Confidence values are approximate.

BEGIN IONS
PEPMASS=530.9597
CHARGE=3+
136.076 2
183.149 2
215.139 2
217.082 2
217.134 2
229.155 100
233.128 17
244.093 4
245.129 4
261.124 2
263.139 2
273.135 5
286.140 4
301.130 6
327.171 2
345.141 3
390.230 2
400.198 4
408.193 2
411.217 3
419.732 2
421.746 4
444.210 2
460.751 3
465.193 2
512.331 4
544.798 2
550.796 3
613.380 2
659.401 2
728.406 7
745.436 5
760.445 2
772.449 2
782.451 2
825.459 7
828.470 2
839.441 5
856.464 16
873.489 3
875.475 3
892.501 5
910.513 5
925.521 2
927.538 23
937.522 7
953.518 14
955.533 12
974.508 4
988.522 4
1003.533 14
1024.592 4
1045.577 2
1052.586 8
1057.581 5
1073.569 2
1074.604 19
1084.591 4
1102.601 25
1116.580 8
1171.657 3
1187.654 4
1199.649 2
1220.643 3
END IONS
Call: RGKAVTDQVFPYPL, 0.99
Mods: none; Theoretical neutral mass: 1589.8566 Da; Precursor error: +0.4 ppm; Cleavages seen: 8 of 13; Source protein: Very long-chain specific acyl-CoA dehydrogenase, mitochondrial (acdh-12, Q19057); Location: 48-61; Order not fixed by the main ion series: R1-V5, P13-L14
Fragment matches: 229.155 is y(2), 512.331 is b(5), 613.380 is b(6), 728.406 is b(7), 856.464 is b(8), 955.533 is b(9), 1102.601 is b(10), 1199.649 is b(11), 839.441 is b(8)-17, 419.732 is b(8)-18^2, 937.522 is b(9)-18, 1084.591 is b(10)-18, 828.470 is a(8), 927.538 is a(9), 1074.604 is a(10), 1171.657 is a(11), 217.082 is internal TD, 217.134 is internal FP-28, 233.128 is internal PY-28, 244.093 is internal DQ, 245.129 is internal FP, 261.124 is internal PY, 345.141 is internal TDQ, 408.193 is internal FPY, 444.210 is internal VTDQ, 136.076 is imm Y

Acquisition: The sample was taken from Caenorhabditis elegans. The sample: strain: syp-4::ha(ie29); gfp::cosa-1(meIs8); genotype: HA-tagged SYP-4, GFP-tagged COSA-1; material: meiotic nuclei from germline; time: young adult (48 hours after L1); medium: peptone-enriched nematode growth medium with E. coli OP50; treatment: bait: anti-HA antibody (SYP-4::HA); extract: anti-HA immunoprecipitation, in-gel digestion. Enzymatic digestion was performed using chymotrypsin.